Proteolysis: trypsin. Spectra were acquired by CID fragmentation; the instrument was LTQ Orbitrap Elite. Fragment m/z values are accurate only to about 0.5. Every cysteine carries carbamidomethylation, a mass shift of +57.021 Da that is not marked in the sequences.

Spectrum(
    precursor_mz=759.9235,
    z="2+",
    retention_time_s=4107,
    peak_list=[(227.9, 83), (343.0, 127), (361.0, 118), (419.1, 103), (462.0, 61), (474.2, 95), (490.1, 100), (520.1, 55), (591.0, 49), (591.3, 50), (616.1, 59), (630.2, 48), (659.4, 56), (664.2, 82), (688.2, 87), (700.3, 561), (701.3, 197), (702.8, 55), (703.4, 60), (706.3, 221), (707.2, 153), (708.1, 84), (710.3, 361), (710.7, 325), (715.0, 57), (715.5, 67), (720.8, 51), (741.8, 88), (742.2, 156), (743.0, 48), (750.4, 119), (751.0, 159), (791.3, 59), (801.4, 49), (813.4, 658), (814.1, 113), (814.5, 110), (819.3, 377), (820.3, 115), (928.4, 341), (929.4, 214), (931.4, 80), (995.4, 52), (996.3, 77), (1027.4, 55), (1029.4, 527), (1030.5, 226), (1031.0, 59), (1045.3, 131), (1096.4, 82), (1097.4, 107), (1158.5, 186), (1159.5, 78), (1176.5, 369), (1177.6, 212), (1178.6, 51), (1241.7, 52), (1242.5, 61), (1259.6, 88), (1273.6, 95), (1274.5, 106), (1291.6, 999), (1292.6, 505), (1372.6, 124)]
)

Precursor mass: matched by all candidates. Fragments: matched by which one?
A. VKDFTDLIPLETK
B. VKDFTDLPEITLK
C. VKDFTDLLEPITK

Option: B; peptide: VKDFTDLPEITLK. Compare the matched b and y ions: 14 for A, 20 for B and 16 for C.

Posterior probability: 0.99
What each peak is: y3 at 361.0, y4 at 474.2, y6 at 700.3, y7 at 813.4, y8 at 928.4, y9 at 1029.4, y10 at 1176.5, y11 at 1291.6, y12 2+ at 710.3, b3 at 343.0, b4 at 490.1, b5 at 591.3, b6 at 706.3, b7 at 819.3, b9 at 1045.3, b10 at 1158.5, b11 at 1259.6, b11 2+ at 630.2, b12 at 1372.6, y11-H2O at 1273.6, y11-NH3 at 1274.5, b6-H2O at 688.2, b9-H2O at 1027.4, b11-H2O at 1241.7, b11-NH3 at 1242.5, a4 at 462.0, a7 at 791.3, parent-H2O 2+ at 751.0, y6 iso1 at 701.3, b7 iso1 at 820.3, y8 iso1 at 929.4, y9 iso1 at 1030.5, y10 iso1 at 1177.6, y11 iso1 at 1292.6